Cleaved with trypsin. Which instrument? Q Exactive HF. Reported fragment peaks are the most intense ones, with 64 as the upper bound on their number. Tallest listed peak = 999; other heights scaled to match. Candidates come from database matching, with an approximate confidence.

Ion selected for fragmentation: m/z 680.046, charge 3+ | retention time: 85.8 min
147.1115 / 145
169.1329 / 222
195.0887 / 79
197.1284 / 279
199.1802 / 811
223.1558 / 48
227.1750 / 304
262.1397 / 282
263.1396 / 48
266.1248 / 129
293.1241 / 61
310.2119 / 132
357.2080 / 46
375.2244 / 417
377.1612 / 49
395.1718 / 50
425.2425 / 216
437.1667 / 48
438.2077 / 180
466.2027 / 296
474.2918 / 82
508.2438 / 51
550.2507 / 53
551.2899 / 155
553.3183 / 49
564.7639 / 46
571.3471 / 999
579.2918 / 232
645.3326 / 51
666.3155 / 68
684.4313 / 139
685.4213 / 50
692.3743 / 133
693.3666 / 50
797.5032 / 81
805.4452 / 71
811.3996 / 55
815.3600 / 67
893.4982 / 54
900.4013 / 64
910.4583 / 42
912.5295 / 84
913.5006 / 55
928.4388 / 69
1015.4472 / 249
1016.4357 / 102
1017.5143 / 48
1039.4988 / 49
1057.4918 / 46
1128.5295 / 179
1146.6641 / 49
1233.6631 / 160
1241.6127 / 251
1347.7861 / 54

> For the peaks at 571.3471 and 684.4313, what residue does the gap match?
The gap equals 113.0842 and corresponds to leucine or isoleucine (L/I), which has a residue mass of 113.0841.

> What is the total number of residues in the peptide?
19 amino acid residues.

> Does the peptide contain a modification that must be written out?
None to report.

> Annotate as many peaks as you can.
147.1115 y1+ +K, 262.1397 y2+ +D, 375.2244 y3+ +L, 474.2918 y4+ +V, 571.3471 y5+ +P, 684.4313 y6+ +L, 797.5032 y7+ +L, 912.5295 y8+ +D, 1233.6631 y11+ +SYA, 227.1750 b2+ +LL, 692.3743 b7+, 805.4452 b8+ +I, 1241.6127 b12+, 357.2080 y3-H2O+, 199.1802 a2+, 169.1329 internal PV-CO, 195.0887 internal GH, 197.1284 internal PV, 266.1248 internal AGH, 310.2119 internal LPV, 437.1667 internal SYAD

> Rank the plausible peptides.
LLAEAGHISYADLLPVLDK [99%]

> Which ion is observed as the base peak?
Assignment for m/z 571.3471: y5+, i.e. the last 5 residues (PVLDK), charge 1+.

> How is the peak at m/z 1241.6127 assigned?
m/z 1241.6127 represents b12+, namely the first 12 residues (LLAEAGHISYAD), charge 1+.

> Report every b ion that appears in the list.
b2, b7, b8 and b12.

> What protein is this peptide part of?
Aminopeptidase (pepN, A0A0H2ZN13, Streptococcus pneumoniae), residues 554 to 572.